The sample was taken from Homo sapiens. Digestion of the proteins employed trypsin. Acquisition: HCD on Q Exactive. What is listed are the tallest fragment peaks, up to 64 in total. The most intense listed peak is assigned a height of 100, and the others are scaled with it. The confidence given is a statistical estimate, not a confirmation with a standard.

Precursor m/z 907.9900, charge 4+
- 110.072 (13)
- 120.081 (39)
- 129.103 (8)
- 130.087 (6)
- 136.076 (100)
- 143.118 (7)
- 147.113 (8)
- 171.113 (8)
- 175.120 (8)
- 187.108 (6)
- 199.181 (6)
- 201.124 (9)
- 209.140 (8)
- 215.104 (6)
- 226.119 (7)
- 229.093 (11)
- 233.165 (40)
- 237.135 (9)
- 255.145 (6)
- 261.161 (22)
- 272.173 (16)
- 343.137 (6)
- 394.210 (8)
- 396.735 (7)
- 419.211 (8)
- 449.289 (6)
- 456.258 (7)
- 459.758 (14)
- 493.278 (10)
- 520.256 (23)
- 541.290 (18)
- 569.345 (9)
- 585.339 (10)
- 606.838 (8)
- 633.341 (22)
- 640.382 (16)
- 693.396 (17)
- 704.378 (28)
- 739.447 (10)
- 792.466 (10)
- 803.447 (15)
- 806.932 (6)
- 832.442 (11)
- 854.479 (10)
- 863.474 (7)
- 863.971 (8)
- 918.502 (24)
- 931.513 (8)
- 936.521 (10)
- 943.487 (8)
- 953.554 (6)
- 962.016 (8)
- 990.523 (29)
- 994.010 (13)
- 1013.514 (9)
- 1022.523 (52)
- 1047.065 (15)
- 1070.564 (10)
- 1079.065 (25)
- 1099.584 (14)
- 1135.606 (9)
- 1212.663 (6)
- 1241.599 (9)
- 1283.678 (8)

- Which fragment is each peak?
  175.120 = y1 +R, 272.173 = y2 +P, 419.211 = y3 +M[+15.9949], 520.256 = y4 +T, 633.341 = y5 +L, 704.378 = y6 +A, 803.447 = y7 +V, 806.932 = y14(2+), 863.474 = y15(2+) +I, 943.487 = y16(2+) +C[+57.0215], 994.010 = y17(2+) +T, 1022.523 = y18(2+) +G, 1079.065 = y19(2+) +L, 261.161 = b2 +FL, 854.479 = b8, 953.554 = b9 +V, 255.145 = y2-NH3, 456.258 = y4-CH4SO, 569.345 = y5-CH4SO, 640.382 = y6-CH4SO, 739.447 = y7-CH4SO, 962.016 = y17-CH4SO(2+), 990.523 = y18-CH4SO(2+), 1013.514 = y18-H2O(2+), 1047.065 = y19-CH4SO(2+), 936.521 = b9-NH3, 233.165 = a2, 143.118 = int LG-CO, 171.113 = int LG, 187.108 = int VD-CO, 201.124 = int VT, 215.104 = int VD, 394.210 = int PPAQ, 493.278 = int PPAQV, 120.081 = immonium F, 136.076 = immonium Y, 863.971 = y15(2+) M+1

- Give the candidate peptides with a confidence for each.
  FLPPAQVTVVGSYLLGTC[+57.0215]IRPDINVDVALTM[+15.9949]PR, probability 99%

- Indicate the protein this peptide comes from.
  Nucleolar protein 6 (NOL6, Q9H6R4), residues 154 to 186.

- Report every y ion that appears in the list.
  y1, y2, y3, y4, y5, y6, y7, y14, y15, y16, y17, y18 and y19.

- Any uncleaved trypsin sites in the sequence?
  It has none.